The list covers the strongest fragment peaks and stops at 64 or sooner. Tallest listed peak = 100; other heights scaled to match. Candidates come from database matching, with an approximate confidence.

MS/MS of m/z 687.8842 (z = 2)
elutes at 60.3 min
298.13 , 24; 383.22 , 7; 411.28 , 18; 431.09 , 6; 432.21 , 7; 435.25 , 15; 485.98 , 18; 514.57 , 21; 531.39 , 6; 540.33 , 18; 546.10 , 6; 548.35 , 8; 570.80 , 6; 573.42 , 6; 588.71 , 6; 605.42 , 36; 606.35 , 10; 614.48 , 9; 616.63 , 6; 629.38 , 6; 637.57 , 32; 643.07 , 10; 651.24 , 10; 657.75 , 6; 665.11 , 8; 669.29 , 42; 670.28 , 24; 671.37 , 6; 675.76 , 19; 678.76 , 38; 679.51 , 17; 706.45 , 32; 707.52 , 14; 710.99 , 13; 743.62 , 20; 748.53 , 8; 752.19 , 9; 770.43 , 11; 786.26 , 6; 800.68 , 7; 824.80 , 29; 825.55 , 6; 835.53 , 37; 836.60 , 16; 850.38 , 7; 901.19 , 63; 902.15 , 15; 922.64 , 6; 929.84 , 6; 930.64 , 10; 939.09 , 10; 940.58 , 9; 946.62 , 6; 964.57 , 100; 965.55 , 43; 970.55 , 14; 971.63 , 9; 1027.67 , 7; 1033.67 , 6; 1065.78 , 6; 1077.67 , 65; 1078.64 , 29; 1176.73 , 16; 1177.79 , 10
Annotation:
mz,ion
298.13,b3
383.22,a4
411.28,b4
435.25,y3
531.39,y4-NH3
540.33,b5
548.35,y4
605.42,y5
606.35,y5 iso1
637.57,y11^2+
669.29,b6
670.28,b6 iso1
678.76,precursor-H2O^2+
706.45,y6
707.52,y6 iso1
770.43,b7
835.53,y7
836.60,y7 iso1
922.64,b9-H2O
940.58,b9
946.62,y8-H2O
964.57,y8
965.55,y8 iso1
1077.67,y9
1078.64,y9 iso1
1176.73,y10
1177.79,y10 iso1
Rank 1: TPVIEETGLFLR
Confidence: almost certain, 99%
Alternatives: n/a
Modifications: none
Bond coverage: 9 of 11
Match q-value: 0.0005
Observed mass: 1373.754 Da
Order not shown by the fragments: F10-R12

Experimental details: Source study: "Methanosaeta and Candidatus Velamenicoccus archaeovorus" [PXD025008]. Sample conditions: run type: fraction series; organism: Methanosaeta and Candidatus Velamenicoccus archaeovorus (enrichment culture); material: cells; medium: methanogenic medium with limonene as carbon source; fraction: gel slice 02. Proteins were subjected to digestion with trypsin. Fragmentation: CID; instrument: LTQ Orbitrap Velos. MS2 resolution: low (0.5 m/z tolerance).